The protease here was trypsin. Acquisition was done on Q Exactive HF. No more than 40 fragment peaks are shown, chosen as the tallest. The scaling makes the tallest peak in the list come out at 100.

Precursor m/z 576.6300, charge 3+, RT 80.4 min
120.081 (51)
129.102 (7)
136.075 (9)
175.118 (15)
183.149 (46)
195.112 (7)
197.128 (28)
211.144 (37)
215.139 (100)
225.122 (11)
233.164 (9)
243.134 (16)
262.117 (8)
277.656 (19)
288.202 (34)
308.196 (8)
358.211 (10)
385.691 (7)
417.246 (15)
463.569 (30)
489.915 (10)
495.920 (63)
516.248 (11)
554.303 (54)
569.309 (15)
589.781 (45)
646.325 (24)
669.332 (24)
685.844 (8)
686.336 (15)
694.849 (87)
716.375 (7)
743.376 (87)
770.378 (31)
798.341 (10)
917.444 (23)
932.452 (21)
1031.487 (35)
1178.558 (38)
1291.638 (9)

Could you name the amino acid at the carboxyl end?
Arginine, symbol R.

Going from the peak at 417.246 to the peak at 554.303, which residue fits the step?
They sit 137.057 apart, and that matches histidine (H) (residue mass 137.059).

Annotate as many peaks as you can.
y1 +R at 175.118; y2 +L at 288.202; y3 +E at 417.246; y4 +H at 554.303; y4(2+) at 277.656; y5 +D at 669.332; y6 +T at 770.378; y6(2+) at 385.691; y7 +F at 917.444; y8 +N at 1031.487; y8(2+) at 516.248; y9 +F at 1178.558; y9(2+) at 589.781; y10 +L at 1291.638; y10(2+) at 646.325; y11(2+) +P at 694.849; y11(3+) at 463.569; y12(2+) +P at 743.376; y12(3+) at 495.920; b2 +EL at 243.134; y11-H2O(2+) at 685.844; y11-NH3(2+) at 686.336; b2-H2O at 225.122; a2 at 215.139; LP-CO internal at 183.149; PP internal at 195.112; LP internal at 211.144; FN internal at 262.117; LPP internal at 308.196; PLF internal at 358.211; PPLFN internal at 569.309; PPLFNF internal at 716.375; imm(F) at 120.081

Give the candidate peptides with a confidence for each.
#1 ELPPLFNFTDHELR | almost certain